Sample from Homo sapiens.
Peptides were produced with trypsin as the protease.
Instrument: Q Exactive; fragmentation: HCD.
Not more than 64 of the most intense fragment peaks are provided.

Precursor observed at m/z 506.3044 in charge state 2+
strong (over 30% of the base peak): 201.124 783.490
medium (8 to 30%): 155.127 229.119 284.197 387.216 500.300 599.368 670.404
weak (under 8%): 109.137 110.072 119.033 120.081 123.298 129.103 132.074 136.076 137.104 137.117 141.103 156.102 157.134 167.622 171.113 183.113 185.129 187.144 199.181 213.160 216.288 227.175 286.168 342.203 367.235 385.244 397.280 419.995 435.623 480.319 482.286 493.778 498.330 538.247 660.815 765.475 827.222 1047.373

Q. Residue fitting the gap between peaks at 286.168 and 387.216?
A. Measured gap 101.048 versus residue mass 101.048: a match to threonine (T).

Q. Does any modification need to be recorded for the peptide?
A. Yes, the peptide is modified: a heavy SILAC label on K9.

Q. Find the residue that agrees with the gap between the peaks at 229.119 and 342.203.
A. Gap: 113.084 | Match: leucine or isoleucine (L/I) | Residue mass: 113.084

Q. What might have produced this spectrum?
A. DILAVLTMK[Label:13C(6)15N(2)]
How sure: very strong, 99%

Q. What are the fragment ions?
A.
- 201.124: a2
- 783.490: y7
- 229.119: b2
- 670.404: y6
- 387.216: y3
- 599.368: y5
- 500.300: y4
- 155.127: y1
- 284.197: internal-LAV
- 185.129: internal-LA
- 286.168: y2
- 157.134: internal-LA-CO
- 227.175: internal-IL
- 171.113: internal-AV
- 342.203: b3
- 137.117: y1-H2O
- 482.286: y4-H2O
- 765.475: y7-H2O
- 199.181: internal-IL-CO
- 213.160: internal-VL
- 385.244: internal-AVLT
- 397.280: internal-ILAV

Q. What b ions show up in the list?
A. b2 and b3.

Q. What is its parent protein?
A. Heat shock 70 kDa protein 14 (HSPA14, Q0VDF9), residues 475 to 483.

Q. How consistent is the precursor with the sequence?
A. The mass error is +1.7 ppm, as the calculated m/z is 506.3036.